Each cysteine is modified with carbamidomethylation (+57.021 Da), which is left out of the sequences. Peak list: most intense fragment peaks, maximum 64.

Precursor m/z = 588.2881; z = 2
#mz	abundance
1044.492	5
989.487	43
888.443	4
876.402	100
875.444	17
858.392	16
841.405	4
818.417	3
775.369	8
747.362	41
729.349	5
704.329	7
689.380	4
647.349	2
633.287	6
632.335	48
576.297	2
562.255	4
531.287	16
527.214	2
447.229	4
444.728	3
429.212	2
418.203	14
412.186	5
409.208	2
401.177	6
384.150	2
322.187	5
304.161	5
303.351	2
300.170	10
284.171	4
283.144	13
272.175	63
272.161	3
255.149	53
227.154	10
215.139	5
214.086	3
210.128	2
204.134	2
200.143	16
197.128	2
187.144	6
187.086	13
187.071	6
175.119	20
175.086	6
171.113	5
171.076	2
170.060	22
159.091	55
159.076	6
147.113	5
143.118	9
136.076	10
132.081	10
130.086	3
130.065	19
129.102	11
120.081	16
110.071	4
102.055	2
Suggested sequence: WLEDTLNER
Est. probability: 99%
Modifications: none
Elemental formula: C51H78N14O18
Monoisotopic mass: 1174.5619 Da
Mass error: -0.2 ppm
Matched intensity: 57%
Bonds covered: 8 of 8
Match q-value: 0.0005
Residues the ladder does not order: none
Peak assignments: y1 175.119 | y2 304.161 | y3 418.203 | y4 531.287 | y5 632.335 | y6 747.362 | y7 876.402 | y8 989.487 | b2 300.170 | b3 429.212 | y3-NH3 401.177 | y6-H2O 729.349 | y7-H2O 858.392 | a2 272.175 | internal TL-CO 187.144 | internal TL-H2O 197.128 | internal TL 215.139 | imm(E) 102.055 | imm(W) 159.091

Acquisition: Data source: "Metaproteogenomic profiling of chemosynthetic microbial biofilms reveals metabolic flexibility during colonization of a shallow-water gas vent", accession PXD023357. The sample: organism: microbial mat metagenome (Epsilon- and Gammaproteobacteria); material: filamentous microbial biofilm; setting: shallow-water marine gas vent, about 3 m depth; extract: total protein, Laemmli buffer and urea, in-gel trypsin digest; method: label-free nanoLC-MS/MS, C18, Q Exactive HF, data-dependent acquisition. enzyme=trypsin.